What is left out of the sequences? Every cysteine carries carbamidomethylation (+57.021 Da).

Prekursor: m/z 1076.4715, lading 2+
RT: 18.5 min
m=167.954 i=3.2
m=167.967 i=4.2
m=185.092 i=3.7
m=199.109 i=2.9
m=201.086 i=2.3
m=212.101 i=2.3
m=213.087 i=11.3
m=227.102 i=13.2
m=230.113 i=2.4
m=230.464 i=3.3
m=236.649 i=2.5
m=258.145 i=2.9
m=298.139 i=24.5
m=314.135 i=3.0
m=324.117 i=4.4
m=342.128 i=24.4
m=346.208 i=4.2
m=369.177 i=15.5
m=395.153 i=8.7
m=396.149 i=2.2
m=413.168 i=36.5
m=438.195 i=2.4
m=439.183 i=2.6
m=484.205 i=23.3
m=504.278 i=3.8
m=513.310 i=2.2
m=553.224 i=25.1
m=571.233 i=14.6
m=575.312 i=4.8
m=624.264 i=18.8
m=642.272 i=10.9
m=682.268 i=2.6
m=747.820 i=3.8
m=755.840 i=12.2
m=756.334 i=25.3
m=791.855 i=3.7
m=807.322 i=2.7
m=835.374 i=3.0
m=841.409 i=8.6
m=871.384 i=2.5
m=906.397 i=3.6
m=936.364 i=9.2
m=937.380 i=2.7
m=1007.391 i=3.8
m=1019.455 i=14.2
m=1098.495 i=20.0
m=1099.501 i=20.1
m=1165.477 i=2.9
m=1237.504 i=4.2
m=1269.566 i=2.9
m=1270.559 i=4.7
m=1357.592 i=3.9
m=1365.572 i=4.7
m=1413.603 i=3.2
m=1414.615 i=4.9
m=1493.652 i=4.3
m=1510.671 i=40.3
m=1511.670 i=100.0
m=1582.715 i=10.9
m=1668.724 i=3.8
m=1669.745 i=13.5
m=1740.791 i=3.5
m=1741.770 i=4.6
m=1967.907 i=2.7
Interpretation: DPEAASAPGSGNPCHEASAAQK [confident, 99%]
PTMs: only the fixed ones | Elemental formula: C86H134N28O35S | Error: -0.1 ppm | Explained intensity: 60% | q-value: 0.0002 | Protein match: Dermcidin (DCD, P81605) | Observed mass: 2150.928 Da | Peptide ends: one end was not made by the enzyme | Residues the ladder does not order: D1-P2, G9-S10, G11-N12, P13-C14, H15-E16, S18-A19, A20-K22
Fragment annotation: 346.21 [y3+] | 504.28 [y5+] | 575.31 [y6+] | 841.41 [y8+] | 1098.50 [y10+] | 1269.57 [y12+] | 1413.60 [y14+] | 1510.67 [y15+] | 755.84 [y15++] | 1668.72 [y17+] | 213.09 [b2+] | 342.13 [b3+] | 413.17 [b4+] | 484.21 [b5+] | 571.23 [b6+] | 642.27 [b7+] | 258.15 [y2-NH3+] | 1493.65 [y15-NH3+] | 324.12 [b3-H2O+] | 395.15 [b4-H2O+] | 553.22 [b6-H2O+] | 624.26 [b7-H2O+] | 185.09 [a2+] | 314.14 [a3+] | 199.11 [int. PE-CO] | 201.09 [int. EA] | 212.10 [int. NP] | 227.10 [int. PE] | 230.11 [int. AAS] | 298.14 [int. PEA] | 369.18 [int. PEAA] | 1099.50 [y10+ isotope] | 1414.62 [y14+ isotope]

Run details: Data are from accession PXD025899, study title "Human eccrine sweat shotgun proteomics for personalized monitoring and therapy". The sample was obtained from Homo sapiens. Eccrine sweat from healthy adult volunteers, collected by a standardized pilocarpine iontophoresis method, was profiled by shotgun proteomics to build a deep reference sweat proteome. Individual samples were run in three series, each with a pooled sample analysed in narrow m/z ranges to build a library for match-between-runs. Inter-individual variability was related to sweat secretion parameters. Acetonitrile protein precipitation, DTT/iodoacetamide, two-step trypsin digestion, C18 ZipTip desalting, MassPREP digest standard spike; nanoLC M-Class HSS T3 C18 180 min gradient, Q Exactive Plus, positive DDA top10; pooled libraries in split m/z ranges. Sample details: run type: pooled QC. Protease used: trypsin. Run on Q Exactive Plus, fragmented with HCD.